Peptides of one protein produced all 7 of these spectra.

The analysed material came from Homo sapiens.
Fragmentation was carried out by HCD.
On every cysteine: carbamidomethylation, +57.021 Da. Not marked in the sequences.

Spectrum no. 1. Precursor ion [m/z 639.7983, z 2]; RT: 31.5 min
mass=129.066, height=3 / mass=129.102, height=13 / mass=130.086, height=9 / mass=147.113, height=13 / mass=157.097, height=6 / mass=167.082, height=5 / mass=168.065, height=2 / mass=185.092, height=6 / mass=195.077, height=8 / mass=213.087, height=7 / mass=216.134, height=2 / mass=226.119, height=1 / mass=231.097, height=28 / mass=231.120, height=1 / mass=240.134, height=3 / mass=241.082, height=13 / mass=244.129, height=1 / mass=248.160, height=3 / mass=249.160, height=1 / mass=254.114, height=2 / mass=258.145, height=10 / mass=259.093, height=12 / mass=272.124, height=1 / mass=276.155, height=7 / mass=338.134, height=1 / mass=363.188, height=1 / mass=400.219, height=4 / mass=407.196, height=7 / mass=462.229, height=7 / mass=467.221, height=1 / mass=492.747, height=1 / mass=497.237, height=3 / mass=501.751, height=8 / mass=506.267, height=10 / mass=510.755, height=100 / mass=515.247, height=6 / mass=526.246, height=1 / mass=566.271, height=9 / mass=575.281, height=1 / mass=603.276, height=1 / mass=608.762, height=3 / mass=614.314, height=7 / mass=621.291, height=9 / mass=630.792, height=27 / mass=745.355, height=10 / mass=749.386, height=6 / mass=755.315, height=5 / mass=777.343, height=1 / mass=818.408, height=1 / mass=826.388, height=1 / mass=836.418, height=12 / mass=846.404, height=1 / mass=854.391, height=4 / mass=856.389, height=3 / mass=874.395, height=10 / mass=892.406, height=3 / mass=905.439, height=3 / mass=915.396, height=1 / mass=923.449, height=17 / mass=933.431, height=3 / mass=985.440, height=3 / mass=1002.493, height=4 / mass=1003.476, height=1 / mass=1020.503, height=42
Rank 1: EEPSSKDVMEK, probability 99%
Fragment annotation:
mz,ion
147.11,y1
276.16,y2
407.20,y3
506.27,y4
621.29,y5
749.39,y6
836.42,y7
923.45,y8
462.23,y8²⁺
1020.50,y9
510.76,y9²⁺
575.28,y10²⁺
259.09,b2
129.10,y1-H2O
130.09,y1-NH3
258.15,y2-H2O
603.28,y5-H2O
818.41,y7-H2O
905.44,y8-H2O
1002.49,y9-H2O
1003.48,y9-NH3
501.75,y9-H2O²⁺
566.27,y10-H2O²⁺
241.08,b2-H2O
338.13,b3-H2O
755.32,b7-H2O
854.39,b8-H2O
231.10,a2
630.79,precursor-H2O²⁺
157.10,internal PS-CO
167.08,internal PS-H2O
185.09,internal PS
216.13,internal SK
244.13,internal KD
254.11,internal PSS-H2O
272.12,internal PSS
400.22,internal PSSK
515.25,internal PSSKD
614.31,internal PSSKDV

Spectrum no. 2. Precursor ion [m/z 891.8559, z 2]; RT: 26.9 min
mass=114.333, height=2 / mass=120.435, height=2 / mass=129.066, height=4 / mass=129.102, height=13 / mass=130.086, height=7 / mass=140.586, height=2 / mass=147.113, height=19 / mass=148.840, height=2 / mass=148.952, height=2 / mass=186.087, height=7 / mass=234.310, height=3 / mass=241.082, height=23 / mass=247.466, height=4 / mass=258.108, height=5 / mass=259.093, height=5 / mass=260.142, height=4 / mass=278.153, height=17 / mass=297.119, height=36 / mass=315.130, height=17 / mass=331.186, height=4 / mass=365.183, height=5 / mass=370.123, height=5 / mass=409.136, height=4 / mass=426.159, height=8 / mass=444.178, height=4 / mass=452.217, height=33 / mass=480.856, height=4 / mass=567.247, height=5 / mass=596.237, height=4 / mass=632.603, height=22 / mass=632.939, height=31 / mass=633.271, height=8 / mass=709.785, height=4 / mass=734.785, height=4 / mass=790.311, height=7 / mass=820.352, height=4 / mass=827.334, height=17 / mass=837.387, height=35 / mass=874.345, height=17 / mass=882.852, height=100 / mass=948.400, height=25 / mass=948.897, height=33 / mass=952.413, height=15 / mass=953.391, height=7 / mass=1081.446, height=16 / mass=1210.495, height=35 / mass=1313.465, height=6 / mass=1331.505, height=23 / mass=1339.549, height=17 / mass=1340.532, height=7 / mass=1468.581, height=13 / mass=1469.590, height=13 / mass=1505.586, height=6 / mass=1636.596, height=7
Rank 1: EGQEEEEDNRDSSMK, probability 99%
Fragment annotation:
mz,ion
147.11,y1
278.15,y2
365.18,y3
452.22,y4
567.25,y5
837.39,y7
952.41,y8
1081.45,y9
1210.50,y10
1339.55,y11
1468.58,y12
734.79,y12²⁺
827.33,y14²⁺
315.13,b3
444.18,b4
1331.51,b11
1636.60,b14
129.10,y1-H2O
130.09,y1-NH3
260.14,y2-H2O
820.35,y7-NH3
790.31,y13-NH3²⁺
297.12,b3-H2O
426.16,b4-H2O
882.85,precursor-H2O²⁺
186.09,internal GQ
241.08,internal EE-H2O
258.11,internal QE
259.09,internal EE
1469.59,y12 M+1

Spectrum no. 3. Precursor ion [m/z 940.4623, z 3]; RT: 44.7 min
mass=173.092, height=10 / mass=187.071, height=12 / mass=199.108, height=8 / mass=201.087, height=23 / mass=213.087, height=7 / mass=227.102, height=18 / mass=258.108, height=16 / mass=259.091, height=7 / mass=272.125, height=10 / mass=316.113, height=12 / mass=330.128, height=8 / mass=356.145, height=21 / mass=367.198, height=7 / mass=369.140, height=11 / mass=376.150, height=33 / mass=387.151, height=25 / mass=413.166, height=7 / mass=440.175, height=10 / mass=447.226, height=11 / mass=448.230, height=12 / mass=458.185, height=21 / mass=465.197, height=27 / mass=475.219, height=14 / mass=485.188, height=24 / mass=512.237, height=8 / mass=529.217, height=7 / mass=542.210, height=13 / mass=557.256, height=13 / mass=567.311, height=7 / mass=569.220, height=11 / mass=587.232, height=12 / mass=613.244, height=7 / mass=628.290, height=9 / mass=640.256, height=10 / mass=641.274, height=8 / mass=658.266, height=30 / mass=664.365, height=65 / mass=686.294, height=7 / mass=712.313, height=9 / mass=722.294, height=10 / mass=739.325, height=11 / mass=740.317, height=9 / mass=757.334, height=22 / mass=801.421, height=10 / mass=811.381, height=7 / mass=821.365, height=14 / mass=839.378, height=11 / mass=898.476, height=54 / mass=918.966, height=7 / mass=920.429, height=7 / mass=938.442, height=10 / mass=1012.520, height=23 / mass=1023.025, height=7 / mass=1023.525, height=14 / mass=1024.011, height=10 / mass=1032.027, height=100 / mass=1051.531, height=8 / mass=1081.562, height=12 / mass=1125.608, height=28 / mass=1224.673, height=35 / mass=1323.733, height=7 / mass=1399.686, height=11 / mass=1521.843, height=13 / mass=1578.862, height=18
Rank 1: AEAGEEAVPEEEGPTVVLNPHPSLGYK, probability 99%
Fragment annotation:
mz,ion
367.20,y3
567.31,y5
664.37,y6
801.42,y7
898.48,y8
1012.52,y9
1125.61,y10
1224.67,y11
1323.73,y12
1521.84,y14
1578.86,y15
918.97,y17²⁺
1032.03,y19²⁺
1081.56,y20²⁺
201.09,b2
272.13,b3
458.19,b5
587.23,b6
658.27,b7
757.33,b8
1023.03,y19-H2O²⁺
1023.53,y19-NH3²⁺
440.18,b5-H2O
569.22,b6-H2O
640.26,b7-H2O
739.33,b8-H2O
173.09,a2
187.07,internal GE
199.11,internal PT
227.10,internal PE
258.11,internal EAG
259.09,internal EE
316.11,internal GEE
330.13,internal EEA
356.15,internal PEE
387.15,internal EAGE
413.17,internal EEGP
485.19,internal PEEE
542.21,internal PEEEG

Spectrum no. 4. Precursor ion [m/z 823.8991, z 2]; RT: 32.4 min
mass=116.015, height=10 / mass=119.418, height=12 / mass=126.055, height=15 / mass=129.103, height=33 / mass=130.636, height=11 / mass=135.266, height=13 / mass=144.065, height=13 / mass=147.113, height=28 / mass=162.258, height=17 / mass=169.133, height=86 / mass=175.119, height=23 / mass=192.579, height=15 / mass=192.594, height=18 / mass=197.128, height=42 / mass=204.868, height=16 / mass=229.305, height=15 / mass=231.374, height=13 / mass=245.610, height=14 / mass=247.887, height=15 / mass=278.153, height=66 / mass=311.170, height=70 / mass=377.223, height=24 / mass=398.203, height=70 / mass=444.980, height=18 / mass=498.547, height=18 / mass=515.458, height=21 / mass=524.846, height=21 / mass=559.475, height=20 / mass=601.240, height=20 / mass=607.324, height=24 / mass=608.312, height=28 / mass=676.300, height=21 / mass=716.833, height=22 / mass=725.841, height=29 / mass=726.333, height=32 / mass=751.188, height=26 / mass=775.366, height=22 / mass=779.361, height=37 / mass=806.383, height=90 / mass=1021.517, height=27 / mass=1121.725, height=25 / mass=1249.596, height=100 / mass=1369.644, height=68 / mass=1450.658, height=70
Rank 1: PVNSPMNKGDTEVMK, probability 99%
Fragment annotation:
mz,ion
147.11,y1
278.15,y2
377.22,y3
779.36,y7
1021.52,y9
1249.60,y11
1450.66,y13
725.84,y13²⁺
775.37,y14²⁺
197.13,b2
311.17,b3
398.20,b4
1369.64,b13
129.10,y1-H2O
716.83,y13-H2O²⁺
169.13,a2

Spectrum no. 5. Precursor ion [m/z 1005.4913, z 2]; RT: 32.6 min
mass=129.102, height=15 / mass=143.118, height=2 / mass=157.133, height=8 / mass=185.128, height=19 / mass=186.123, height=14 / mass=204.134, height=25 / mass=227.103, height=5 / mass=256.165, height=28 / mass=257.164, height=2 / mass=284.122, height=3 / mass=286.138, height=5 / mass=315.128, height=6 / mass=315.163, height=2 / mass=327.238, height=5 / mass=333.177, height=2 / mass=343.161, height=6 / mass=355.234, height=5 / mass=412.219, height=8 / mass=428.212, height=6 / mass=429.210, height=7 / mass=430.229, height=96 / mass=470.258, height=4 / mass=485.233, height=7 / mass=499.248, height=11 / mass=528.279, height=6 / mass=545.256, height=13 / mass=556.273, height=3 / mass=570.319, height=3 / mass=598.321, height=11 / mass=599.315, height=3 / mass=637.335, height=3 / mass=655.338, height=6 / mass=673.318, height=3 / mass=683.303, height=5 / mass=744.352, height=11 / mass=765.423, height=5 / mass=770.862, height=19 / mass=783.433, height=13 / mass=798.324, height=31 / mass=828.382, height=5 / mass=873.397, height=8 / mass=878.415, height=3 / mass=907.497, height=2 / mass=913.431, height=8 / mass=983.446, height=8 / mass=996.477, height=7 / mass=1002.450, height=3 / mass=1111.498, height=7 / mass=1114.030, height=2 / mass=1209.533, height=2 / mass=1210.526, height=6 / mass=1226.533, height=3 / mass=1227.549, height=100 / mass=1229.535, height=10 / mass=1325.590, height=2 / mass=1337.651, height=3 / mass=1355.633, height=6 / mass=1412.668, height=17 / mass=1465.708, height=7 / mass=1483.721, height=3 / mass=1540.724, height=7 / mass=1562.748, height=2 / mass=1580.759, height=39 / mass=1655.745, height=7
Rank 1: ALAVDGAGKPGAEEAQDPEGK, probability 99%
Fragment annotation:
mz,ion
204.13,y2
333.18,y3
430.23,y4
545.26,y5
673.32,y6
744.35,y7
873.40,y8
1002.45,y9
1227.55,y12
1355.63,y13
1412.67,y14
1483.72,y15
1540.72,y16
770.86,y16²⁺
1655.75,y17
828.38,y17²⁺
913.43,y19²⁺
185.13,b2
256.17,b3
355.23,b4
470.26,b5
598.32,b7
655.34,b8
783.43,b9
1337.65,b15
1465.71,b16
1580.76,b17
129.10,y1-H2O
186.12,y2-H2O
315.16,y3-H2O
412.22,y4-H2O
1209.53,y12-H2O
1210.53,y12-NH3
637.34,b8-H2O
765.42,b9-H2O
1562.75,b17-H2O
157.13,a2
327.24,a4
996.48,precursor-H2O²⁺
227.10,internal PE
284.12,internal PEG
286.14,internal AVD
315.13,internal AQD
343.16,internal AVDG

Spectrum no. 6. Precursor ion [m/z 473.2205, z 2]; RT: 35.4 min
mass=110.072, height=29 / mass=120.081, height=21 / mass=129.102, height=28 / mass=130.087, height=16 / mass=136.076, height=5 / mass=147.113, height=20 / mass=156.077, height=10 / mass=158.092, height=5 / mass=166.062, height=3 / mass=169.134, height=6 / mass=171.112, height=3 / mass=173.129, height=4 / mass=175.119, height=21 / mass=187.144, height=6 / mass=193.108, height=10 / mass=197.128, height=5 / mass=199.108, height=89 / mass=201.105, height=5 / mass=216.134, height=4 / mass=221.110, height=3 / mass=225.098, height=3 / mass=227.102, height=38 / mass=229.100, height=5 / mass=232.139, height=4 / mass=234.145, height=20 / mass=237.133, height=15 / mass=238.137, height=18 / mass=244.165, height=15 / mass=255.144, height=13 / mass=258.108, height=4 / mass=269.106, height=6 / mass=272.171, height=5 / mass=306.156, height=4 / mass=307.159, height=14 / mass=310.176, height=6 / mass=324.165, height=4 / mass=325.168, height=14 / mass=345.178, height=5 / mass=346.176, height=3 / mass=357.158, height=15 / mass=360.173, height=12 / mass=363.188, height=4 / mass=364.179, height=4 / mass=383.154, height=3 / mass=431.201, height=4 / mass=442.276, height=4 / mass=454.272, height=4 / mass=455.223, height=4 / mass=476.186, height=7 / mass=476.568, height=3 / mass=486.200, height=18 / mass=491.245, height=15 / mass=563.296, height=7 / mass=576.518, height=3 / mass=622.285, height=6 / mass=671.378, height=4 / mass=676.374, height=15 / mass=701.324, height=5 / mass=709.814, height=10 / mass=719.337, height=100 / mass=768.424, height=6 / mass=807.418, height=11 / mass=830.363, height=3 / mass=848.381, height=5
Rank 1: PEPMQESK, probability 99%
Fragment annotation:
mz,ion
147.11,y1
234.15,y2
363.19,y3
491.25,y4
622.29,y5
719.34,y6
360.17,y6²⁺
848.38,y7
227.10,b2
129.10,y1-H2O
130.09,y1-NH3
216.13,y2-H2O
345.18,y3-H2O
701.32,y6-H2O
830.36,y7-H2O
199.11,a2
201.11,internal PM-CO
229.10,internal PM
258.11,internal QE
357.16,internal PMQ
486.20,internal EPMQ

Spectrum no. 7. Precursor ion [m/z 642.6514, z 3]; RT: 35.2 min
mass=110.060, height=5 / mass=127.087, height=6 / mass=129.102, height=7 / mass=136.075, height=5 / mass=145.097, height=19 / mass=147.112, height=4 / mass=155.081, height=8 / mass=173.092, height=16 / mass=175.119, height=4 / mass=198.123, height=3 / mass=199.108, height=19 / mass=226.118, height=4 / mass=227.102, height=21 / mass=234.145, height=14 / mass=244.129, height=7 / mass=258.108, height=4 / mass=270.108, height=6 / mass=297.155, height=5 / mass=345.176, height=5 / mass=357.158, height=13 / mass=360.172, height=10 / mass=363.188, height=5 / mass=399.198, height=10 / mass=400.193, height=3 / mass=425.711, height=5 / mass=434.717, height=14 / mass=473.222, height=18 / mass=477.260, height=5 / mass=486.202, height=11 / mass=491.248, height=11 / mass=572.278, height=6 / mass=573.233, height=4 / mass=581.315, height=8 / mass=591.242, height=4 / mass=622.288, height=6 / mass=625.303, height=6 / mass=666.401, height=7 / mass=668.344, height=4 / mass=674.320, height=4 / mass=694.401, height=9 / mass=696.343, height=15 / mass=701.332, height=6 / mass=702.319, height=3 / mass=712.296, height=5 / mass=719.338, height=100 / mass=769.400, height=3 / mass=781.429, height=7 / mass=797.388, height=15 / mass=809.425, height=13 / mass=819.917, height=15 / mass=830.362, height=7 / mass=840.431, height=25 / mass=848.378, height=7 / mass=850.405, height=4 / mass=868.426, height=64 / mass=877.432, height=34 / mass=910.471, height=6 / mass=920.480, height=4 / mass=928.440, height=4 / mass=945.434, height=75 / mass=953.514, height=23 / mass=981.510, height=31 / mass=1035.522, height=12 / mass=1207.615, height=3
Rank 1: ATDGARPQALPEPMQESK, probability 99%
Fragment annotation:
mz,ion
147.11,y1
234.15,y2
363.19,y3
491.25,y4
622.29,y5
719.34,y6
360.17,y6²⁺
848.38,y7
945.43,y8
473.22,y8²⁺
819.92,y15²⁺
877.43,y16²⁺
173.09,b2
572.28,b6
797.39,b8
399.20,b8²⁺
868.43,b9
434.72,b9²⁺
981.51,b10
1207.62,b12
129.10,y1-H2O
345.18,y3-H2O
701.33,y6-H2O
702.32,y6-NH3
830.36,y7-H2O
155.08,b2-H2O
270.11,b3-H2O
425.71,b9-H2O²⁺
145.10,a2
769.40,a8
840.43,a9
953.51,a10
198.12,internal PQ-CO
199.11,internal PE-CO
226.12,internal PQ
227.10,internal PE
258.11,internal QE
297.16,internal PQA
357.16,internal PMQ
400.19,internal DGAR
486.20,internal EPMQ
573.23,internal PMQES
712.30,internal PEPMQE

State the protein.
Chromogranin-A (CHGA, P10645).

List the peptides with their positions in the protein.
PVNSPMNKGDTEVMK (20-34), EEPSSKDVMEK (122-132), ATDGARPQALPEPMQESK (145-162), PEPMQESK (155-162), AEAGEEAVPEEEGPTVVLNPHPSLGYK (237-263), ALAVDGAGKPGAEEAQDPEGK (274-294), EGQEEEEDNRDSSMK (359-373).

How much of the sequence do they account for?
107 of 457 residues (23%).